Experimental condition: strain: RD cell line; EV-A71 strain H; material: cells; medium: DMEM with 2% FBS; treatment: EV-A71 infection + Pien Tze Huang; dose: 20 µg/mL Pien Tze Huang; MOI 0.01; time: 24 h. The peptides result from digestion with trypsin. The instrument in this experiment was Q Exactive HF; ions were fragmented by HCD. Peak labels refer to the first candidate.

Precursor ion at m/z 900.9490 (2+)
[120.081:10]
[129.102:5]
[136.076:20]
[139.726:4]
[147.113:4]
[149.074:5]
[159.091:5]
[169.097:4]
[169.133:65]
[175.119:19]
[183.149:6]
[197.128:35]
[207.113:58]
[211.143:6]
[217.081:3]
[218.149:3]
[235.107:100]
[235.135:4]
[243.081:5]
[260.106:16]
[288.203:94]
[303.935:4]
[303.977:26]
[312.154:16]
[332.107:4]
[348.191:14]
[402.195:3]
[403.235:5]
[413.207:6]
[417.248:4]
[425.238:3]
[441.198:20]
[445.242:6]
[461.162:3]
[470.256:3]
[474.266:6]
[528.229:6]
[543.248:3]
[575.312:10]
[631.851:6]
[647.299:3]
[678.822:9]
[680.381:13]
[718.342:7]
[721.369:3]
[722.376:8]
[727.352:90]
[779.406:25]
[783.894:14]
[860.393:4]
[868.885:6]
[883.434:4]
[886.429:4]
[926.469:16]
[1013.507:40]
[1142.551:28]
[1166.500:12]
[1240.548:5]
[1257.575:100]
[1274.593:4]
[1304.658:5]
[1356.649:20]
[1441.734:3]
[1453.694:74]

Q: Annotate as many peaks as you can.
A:
175.119  y(1)
288.203  y(2)
403.235  y(3)
474.266  y(4)
575.312  y(5)
722.376  y(6)
779.406  y(7)
926.469  y(8)
1013.507  y(9)
1142.551  y(10)
1257.575  y(11)
1356.649  y(12)
678.822  y(12)^2
1453.694  y(13)
727.352  y(13)^2
783.894  y(14)^2
235.107  b(2)
348.191  b(3)
445.242  b(4)
1240.548  y(11)-NH3
718.342  y(13)-H2O^2
207.113  a(2)
417.248  a(4)
169.133  internal-PV-CO
183.149  internal-LP-CO
197.128  internal-PV
211.143  internal-LP
217.081  internal-ES
312.154  internal-PVN(deam)
332.107  internal-N(deam)ES
425.238  internal-LPVN(deam)
441.198  internal-PVN(deam)E
528.229  internal-PVN(deam)ES
120.081  imm. F
136.076  imm. Y

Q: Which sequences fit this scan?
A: AYLPVN(deam)ESFGFTADLR (prob. 0.99)

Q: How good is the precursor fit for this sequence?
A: From the calculated m/z, 900.9438, an error of +5.8 ppm follows.